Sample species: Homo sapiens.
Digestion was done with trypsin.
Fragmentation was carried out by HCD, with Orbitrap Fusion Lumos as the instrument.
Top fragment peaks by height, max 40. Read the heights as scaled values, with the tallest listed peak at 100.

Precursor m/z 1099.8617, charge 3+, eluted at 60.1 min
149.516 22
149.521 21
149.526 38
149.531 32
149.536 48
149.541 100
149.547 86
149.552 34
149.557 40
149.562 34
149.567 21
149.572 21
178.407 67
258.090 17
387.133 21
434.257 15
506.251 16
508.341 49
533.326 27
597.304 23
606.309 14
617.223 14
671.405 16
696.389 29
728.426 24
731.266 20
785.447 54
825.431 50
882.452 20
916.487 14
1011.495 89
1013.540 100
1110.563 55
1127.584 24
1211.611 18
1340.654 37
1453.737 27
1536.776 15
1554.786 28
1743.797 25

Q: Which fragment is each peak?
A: y7 1013.540, b6 1011.495, b7 1110.563, y5 785.447, b4 825.431, y2 508.341, b9 1340.654, b3 696.389, b11 1554.786, b2 533.326, b10 1453.737, y13 1743.797, y4 728.426, y8 1127.584, int(PC(+57.02)E) 387.133, b5 882.452, int(PC(+57.02)ETEN) 731.266, b8 1211.611, int(PC(+57.02)) 258.090, y3 671.405, b1 434.257, b11-18 1536.776, int(PC(+57.02)ETE) 617.223, y6 916.487

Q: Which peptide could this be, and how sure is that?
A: (+304.21)-EVYEGEVTELTPC(+57.02)ETENPMGGYGK(+304.21)
ID confidence: 0.99

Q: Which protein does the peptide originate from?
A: RuvB-like 1 (RUVBL1, Q9Y265), residues 129 to 152.

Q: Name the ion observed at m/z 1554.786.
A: m/z 1554.786: b11, the first 11 residues (EVYEGEVTELT), charge 1+.